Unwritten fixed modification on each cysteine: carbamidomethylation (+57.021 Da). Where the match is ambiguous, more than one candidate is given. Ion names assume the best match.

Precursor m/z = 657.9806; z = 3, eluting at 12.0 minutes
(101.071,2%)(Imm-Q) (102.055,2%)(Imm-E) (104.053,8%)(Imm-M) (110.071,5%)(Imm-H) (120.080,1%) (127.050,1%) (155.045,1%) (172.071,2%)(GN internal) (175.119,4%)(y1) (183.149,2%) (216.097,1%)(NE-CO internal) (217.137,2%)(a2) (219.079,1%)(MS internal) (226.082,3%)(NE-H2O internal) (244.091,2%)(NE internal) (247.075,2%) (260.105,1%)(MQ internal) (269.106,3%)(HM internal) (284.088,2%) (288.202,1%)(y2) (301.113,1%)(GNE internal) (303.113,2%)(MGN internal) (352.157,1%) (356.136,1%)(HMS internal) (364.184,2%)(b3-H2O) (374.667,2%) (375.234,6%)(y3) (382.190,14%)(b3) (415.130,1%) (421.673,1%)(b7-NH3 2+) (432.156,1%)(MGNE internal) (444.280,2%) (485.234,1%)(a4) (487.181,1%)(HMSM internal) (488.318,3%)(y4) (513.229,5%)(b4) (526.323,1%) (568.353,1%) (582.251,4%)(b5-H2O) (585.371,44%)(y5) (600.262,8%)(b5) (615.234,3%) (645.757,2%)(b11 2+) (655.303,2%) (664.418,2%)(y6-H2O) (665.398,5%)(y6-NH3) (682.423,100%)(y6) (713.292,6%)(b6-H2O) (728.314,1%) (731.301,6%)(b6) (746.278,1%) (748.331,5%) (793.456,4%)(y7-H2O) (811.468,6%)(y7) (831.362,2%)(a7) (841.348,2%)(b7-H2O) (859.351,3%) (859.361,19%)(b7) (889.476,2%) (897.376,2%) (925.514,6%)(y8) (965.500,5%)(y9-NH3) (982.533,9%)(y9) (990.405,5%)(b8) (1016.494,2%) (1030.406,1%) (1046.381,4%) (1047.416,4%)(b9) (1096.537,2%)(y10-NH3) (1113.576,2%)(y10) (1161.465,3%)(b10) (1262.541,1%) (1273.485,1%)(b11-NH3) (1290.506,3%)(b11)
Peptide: MIHMSMQMGNEPPISLR
Probability: 99%
Other possibilities: n/a
Modifications: none | Formula: C82H138N24O24S4 | Theoretical neutral mass: 1970.9199 Da | Explained intensity: 88% | Bonds covered: 14 of 16 | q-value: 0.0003 | Stretches of unproven order: M1-H3

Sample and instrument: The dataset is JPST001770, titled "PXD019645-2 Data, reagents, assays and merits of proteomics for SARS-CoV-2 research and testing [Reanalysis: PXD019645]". Cleavage enzyme: trypsin. Data acquired on Orbitrap Fusion Lumos.